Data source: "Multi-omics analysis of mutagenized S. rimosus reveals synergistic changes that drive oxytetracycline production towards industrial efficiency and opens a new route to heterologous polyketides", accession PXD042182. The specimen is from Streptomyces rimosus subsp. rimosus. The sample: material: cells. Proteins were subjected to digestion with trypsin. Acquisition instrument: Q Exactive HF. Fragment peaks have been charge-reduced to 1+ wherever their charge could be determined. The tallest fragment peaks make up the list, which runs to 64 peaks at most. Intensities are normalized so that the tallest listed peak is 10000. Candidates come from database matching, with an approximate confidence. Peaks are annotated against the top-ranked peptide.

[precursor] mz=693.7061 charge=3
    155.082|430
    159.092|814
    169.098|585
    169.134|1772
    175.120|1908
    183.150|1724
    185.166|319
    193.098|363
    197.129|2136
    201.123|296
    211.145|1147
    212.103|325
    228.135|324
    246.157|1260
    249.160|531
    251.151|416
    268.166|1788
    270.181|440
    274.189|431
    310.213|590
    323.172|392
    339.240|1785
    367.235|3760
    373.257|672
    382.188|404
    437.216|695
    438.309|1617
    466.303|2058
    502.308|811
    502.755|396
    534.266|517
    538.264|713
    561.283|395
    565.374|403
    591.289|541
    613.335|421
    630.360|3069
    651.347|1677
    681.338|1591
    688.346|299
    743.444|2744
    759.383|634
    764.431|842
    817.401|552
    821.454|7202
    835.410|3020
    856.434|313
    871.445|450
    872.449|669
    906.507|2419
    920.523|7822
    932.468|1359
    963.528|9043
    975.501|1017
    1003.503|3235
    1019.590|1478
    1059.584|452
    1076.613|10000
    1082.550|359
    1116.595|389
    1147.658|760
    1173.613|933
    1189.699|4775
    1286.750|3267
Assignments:
| m/z | ion |
|---|---|
| 175.120 | y1 +R |
| 274.189 | y2 +V |
| 373.257 | y3 +V |
| 630.360 | y5 +QE |
| 743.444 | y6 +L |
| 906.507 | y7 +Y |
| 963.528 | y8 +G |
| 1076.613 | y9 +I |
| 1147.658 | y10 +A |
| 382.188 | b3 +FPH |
| 681.338 | b6 +LGE |
| 835.410 | b8 +PG |
| 932.468 | b9 +P |
| 1003.503 | b10 +A |
| 1116.595 | b11 +I |
| 1173.613 | b12 +G |
| 613.335 | y5-NH3 |
| 1059.584 | y9-NH3 |
| 817.401 | b8-H2O |
| 155.082 | internal-PG |
| 169.098 | internal-PA |
| 251.151 | internal-HL |
| 323.172 | internal-PGPA |
| 437.216 | internal-HLGE |
| 534.266 | internal-PHLGE |
Ranked matches:
1. FPHLGEPGPAIGYLQEVVR - 0.99
Modifications: none; Calculated monoisotopic mass: 2078.0949 Da; Mass error: +0.7 ppm; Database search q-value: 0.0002; Observed mass: 2078.096 Da